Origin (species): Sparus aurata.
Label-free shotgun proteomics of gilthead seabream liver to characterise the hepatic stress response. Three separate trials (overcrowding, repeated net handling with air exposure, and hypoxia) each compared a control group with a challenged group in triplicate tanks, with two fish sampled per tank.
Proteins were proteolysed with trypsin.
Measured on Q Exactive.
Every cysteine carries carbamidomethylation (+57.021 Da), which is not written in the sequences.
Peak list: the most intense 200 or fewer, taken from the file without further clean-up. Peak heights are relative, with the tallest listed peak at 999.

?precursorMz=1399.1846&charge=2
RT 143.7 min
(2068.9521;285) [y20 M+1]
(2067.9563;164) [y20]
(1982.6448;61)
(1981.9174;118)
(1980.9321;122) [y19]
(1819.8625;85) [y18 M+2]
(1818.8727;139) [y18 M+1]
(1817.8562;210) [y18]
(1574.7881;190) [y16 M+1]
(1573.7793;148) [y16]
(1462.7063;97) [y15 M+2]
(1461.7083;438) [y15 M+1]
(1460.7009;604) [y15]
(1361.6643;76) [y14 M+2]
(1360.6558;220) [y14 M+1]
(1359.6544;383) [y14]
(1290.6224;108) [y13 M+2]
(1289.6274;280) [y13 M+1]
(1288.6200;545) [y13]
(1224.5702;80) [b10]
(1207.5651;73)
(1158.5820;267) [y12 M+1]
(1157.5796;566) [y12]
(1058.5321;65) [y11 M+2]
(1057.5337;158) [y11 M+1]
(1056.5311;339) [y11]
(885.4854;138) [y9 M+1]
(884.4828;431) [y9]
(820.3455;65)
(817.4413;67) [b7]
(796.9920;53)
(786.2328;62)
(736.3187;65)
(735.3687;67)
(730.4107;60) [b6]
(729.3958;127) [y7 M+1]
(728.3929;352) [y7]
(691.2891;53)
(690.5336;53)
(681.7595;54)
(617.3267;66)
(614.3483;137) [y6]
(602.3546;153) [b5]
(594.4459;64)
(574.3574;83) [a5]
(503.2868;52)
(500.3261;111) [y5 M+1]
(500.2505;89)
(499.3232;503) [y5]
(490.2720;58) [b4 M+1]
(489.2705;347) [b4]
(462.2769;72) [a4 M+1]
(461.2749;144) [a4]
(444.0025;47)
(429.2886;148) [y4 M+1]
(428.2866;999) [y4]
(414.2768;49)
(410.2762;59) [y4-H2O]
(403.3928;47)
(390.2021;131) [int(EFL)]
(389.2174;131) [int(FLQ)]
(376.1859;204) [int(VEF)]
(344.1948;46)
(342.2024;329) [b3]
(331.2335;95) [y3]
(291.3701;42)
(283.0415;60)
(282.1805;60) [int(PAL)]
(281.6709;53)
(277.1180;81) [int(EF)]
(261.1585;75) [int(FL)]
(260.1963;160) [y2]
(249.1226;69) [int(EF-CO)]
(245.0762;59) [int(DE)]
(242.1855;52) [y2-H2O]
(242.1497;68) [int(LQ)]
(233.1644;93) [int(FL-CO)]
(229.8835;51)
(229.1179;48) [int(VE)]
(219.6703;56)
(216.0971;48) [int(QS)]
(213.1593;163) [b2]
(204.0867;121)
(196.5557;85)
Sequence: IVEFLQSYDEITAMTGDGVNDAPALK - 99%
Mods: none; Monoisotopic mass: 2796.3528 Da; Precursor mass error: +0.7 ppm; Intensity explained: 87%; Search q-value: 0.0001; Source protein: Sarcoplasmic/endoplasmic reticulum calcium ATPase 2 (ATP2A2, A0A671UJP1); Location: 696-721